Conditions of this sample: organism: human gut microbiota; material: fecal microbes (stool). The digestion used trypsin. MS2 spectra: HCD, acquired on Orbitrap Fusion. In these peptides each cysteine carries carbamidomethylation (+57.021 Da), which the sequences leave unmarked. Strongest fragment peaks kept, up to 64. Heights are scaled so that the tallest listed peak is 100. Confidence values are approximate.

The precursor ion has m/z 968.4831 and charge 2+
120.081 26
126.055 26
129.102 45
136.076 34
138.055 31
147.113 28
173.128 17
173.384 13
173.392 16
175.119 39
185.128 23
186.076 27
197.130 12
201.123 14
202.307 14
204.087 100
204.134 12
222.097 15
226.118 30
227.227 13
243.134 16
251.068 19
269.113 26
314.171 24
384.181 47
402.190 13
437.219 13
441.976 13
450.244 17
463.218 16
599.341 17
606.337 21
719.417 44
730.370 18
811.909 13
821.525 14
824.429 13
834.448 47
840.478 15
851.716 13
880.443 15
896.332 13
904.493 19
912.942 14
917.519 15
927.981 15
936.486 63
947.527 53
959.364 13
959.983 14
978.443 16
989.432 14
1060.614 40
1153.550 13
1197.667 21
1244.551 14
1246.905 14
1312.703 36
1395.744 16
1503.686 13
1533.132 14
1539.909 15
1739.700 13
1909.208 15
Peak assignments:
| m/z | ion |
|---|---|
| 175.119 | y1 |
| 450.244 | y4 |
| 606.337 | y6 |
| 719.417 | y7 |
| 834.448 | y8 |
| 947.527 | y9 |
| 1060.614 | y10 |
| 1197.667 | y11 |
| 599.341 | y11++ |
| 1312.703 | y12 |
| 730.370 | y13++ |
| 811.909 | y14++ |
| 185.128 | b2 |
| 314.171 | b3 |
| 989.432 | b8 |
| 1395.744 | y13-CH4SO |
| 1153.550 | b10-CH4SO |
| 936.486 | precursor-CH4SO++ |
| 959.983 | precursor-NH3++ |
| 120.081 | imm. F |
| 136.076 | imm. Y |
Likeliest peptide: IAEYM(ox)N(deam)HLIDIGVAGFR, probability 99%
Chemical formula: C87H134N22O26S; Theoretical neutral mass: 1934.9560 Da; Order not fixed by the main ion series: I1-A2, G12-V13, A14-F16